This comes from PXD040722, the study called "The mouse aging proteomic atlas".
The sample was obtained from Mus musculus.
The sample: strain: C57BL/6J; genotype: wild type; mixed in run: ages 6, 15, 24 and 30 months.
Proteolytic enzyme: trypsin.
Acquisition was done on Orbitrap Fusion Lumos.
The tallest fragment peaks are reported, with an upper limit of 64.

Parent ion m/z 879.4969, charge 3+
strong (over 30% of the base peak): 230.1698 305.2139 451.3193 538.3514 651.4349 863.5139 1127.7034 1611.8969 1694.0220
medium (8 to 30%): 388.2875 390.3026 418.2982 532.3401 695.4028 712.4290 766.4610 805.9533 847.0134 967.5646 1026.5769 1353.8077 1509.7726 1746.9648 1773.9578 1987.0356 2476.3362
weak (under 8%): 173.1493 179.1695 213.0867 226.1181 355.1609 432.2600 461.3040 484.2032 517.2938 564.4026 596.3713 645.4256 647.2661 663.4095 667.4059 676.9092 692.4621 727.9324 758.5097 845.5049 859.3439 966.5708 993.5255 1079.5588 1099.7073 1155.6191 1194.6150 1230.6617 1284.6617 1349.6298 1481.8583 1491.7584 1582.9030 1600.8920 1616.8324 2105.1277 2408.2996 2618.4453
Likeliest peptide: (+304.21)-LNYK(+304.21)PQEEYPDLSK(+304.21) (prob. 99%)
Calculated monoisotopic mass: 2635.4679 Da | Precursor error: +0.4 ppm | Cleavages seen: 12 of 13 | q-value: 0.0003 | Source protein: Creatine kinase M-type (Ckm, P07310) | Position in protein: 12-25 | Protein's organism: Mus musculus | Precursor neutral mass: 2635.469 Da
Explained peaks: int. PD at 213.0867, int. PQ at 226.1181, intact tag at 305.2139, int. PQE at 355.1609, a1 at 390.3026, b1 at 418.2982, y5^2 at 432.2600, y1 at 451.3193, int. PQEE at 484.2032, b2 at 532.3401, y2 at 538.3514, int. YK(+304.21) at 596.3713, int. PQEEY at 647.2661, y3 at 651.4349, a3 at 667.4059, b6^2 at 676.9092, b3 at 695.4028, y4 at 766.4610, b8^2 at 805.9533, y5-18 at 845.5049, y5 at 863.5139, b11^2 at 993.5255, y6 at 1026.5769, a4 at 1099.7073, b4 at 1127.7034, y7 at 1155.6191, y8 at 1284.6617, b7 at 1481.8583, y10-18 at 1491.7584, y10 at 1509.7726, b9 at 1773.9578, y12 at 2105.1277